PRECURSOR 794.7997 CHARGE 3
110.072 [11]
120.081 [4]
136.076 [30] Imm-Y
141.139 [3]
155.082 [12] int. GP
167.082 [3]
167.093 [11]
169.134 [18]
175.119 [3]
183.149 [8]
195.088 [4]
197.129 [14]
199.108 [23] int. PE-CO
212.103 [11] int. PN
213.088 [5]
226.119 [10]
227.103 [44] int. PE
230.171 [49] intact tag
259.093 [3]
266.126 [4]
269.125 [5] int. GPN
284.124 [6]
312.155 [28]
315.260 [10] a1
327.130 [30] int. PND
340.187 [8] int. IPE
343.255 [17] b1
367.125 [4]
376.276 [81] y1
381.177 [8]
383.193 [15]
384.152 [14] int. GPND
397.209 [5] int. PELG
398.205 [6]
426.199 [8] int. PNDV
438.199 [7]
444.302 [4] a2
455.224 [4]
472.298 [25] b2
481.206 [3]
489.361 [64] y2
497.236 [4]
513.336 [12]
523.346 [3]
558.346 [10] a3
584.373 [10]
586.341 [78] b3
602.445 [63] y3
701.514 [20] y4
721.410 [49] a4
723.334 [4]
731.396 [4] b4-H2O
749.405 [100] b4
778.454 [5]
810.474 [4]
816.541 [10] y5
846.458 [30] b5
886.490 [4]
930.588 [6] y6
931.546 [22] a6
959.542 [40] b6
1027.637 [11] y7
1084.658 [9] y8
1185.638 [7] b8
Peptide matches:
- [TMT6plex]-LENYPIPELGPNDVLLK[TMT6plex] 99%
Mods: a TMT 6/10/11-plex tag on the N-terminus and a TMT 6/10/11-plex tag on K17 | Monoisotopic mass: 2381.3612 Da | Share of listed intensity explained: 80% | Species: Mus musculus | Stretches of unproven order: P7-E8

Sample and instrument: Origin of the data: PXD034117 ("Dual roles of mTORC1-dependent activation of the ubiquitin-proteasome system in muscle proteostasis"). Organism of origin: Mus musculus. The peptides result from digestion with trypsin. The instrument used was Q Exactive HF.